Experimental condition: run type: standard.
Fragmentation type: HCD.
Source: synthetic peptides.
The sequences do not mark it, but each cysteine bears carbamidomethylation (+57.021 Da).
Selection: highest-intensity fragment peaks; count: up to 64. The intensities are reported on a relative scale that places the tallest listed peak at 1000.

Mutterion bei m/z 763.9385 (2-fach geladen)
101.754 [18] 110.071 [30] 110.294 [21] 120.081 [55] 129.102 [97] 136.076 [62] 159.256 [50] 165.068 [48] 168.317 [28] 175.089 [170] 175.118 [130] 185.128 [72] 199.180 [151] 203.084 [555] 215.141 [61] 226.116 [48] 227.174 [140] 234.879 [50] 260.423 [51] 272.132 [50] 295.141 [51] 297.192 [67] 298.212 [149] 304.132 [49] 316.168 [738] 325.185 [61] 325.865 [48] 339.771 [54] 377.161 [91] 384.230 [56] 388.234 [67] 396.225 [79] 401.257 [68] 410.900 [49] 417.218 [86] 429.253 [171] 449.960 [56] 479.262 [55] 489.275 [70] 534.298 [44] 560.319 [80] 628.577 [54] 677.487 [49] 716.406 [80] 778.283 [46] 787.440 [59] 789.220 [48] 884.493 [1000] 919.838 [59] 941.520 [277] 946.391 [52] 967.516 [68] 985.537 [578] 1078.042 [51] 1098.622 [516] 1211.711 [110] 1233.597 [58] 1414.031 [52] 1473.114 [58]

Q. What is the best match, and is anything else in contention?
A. MALLITPAGVATVNR
Confidence in the match: 0.99

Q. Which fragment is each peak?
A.
m/z 175.118: y1
m/z 388.234: y3
m/z 489.275: y4
m/z 560.319: y5
m/z 716.406: y7
m/z 787.440: y8
m/z 884.493: y9
m/z 985.537: y10
m/z 1098.622: y11
m/z 1211.711: y12
m/z 203.084: b2
m/z 316.168: b3
m/z 429.253: b4
m/z 272.132: y2-NH3
m/z 967.516: y10-H2O
m/z 175.089: a2
m/z 401.257: a4
m/z 185.128: internal-AL
m/z 199.180: internal-LL-CO
m/z 215.141: internal-IT
m/z 226.116: internal-PAG
m/z 227.174: internal-LL
m/z 298.212: internal-ALL
m/z 325.185: internal-PAGV
m/z 396.225: internal-PAGVA